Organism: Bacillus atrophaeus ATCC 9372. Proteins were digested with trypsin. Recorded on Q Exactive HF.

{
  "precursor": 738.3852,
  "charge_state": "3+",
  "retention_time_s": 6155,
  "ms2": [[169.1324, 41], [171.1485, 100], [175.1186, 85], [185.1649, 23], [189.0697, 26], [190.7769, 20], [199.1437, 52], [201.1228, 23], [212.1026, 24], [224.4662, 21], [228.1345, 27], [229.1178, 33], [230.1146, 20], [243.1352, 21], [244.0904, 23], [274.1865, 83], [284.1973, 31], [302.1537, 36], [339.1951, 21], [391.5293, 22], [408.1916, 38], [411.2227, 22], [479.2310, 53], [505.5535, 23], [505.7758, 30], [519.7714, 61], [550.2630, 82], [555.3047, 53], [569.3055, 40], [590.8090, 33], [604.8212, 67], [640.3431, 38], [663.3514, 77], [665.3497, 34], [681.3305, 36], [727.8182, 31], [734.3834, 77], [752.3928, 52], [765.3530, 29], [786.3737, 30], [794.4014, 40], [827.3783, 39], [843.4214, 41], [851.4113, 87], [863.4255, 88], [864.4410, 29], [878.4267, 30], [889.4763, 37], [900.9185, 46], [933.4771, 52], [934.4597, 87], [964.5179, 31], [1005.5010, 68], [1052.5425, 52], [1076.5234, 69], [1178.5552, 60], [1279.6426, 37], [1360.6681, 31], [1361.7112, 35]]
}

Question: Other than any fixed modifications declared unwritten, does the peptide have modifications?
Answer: Yes. What should be reported: carbamidomethylation on C19.

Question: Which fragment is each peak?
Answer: 408.1916 = y3+, 479.2310 = y4+, 550.2630 = y5+, 663.3514 = y6+, 734.3834 = y7+, 863.4255 = y8+, 934.4597 = y9+, 1005.5010 = y10+, 1076.5234 = y11+, 794.4014 = b7+, 519.7714 = b9++, 569.3055 = b10++, 604.8212 = b11++, 640.3431 = b12++, 284.1973 = internal LVA

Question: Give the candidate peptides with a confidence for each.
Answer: SKVINHDMLVAAAEAIAAC(+57.02)TK
P(correct): 99%

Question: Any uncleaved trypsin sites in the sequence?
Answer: 1 in total, after K2.

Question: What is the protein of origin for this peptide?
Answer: NAD-dependent malic enzyme (Conversion of malate into pyruvate) (BATR1942_10060, A0ABN3ZAC8), residues 389 to 409.